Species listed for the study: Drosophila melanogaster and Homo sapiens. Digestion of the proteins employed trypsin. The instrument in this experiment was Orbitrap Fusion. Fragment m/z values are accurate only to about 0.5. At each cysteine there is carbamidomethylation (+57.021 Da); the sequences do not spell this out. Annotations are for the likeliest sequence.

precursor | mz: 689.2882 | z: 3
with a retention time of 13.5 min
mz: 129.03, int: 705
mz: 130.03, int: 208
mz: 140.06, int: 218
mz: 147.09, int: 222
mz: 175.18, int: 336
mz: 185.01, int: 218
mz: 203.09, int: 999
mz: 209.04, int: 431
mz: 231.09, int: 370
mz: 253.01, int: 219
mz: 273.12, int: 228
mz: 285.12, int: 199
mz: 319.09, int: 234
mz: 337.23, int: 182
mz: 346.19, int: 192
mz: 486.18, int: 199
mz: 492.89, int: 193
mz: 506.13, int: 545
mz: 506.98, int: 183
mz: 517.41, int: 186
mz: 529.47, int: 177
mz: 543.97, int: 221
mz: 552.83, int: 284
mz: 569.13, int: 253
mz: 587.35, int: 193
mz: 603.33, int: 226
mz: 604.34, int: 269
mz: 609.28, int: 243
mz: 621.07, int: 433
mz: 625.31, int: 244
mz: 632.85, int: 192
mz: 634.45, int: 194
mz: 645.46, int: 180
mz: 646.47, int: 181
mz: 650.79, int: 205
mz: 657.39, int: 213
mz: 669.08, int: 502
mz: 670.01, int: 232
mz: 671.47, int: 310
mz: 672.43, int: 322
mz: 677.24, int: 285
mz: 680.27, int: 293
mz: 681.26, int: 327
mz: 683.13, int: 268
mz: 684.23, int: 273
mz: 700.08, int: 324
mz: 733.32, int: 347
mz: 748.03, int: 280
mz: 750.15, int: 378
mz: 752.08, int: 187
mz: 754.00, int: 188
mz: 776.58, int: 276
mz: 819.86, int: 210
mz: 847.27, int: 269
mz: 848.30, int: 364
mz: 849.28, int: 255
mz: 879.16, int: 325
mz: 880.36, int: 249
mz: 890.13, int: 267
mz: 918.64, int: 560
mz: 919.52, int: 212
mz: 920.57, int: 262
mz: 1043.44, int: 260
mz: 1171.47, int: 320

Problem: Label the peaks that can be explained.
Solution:
- 203.09: a2
- 918.64: y16 2+
- 506.13: y4
- 621.07: y5
- 750.15: y6
- 231.09: b2
- 175.18: y1
- 879.16: y7
- 700.08: b6
- 684.23: y12 2+
- 890.13: y15 2+
- 634.45: y11 2+
- 346.19: y3
- 752.08: y13 2+
- 506.98: y4 iso1

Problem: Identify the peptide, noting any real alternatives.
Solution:
- TEGQFHVTTGEEEDCGNR | 99%

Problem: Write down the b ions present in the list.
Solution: b2 and b6.

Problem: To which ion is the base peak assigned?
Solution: That's a2 at m/z 203.09, in other words the first 2 residues (TE), charge 1+, minus CO.

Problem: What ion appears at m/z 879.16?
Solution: The m/z 879.16 peak is y7, meaning the last 7 residues (EEDCGNR), charge 1+.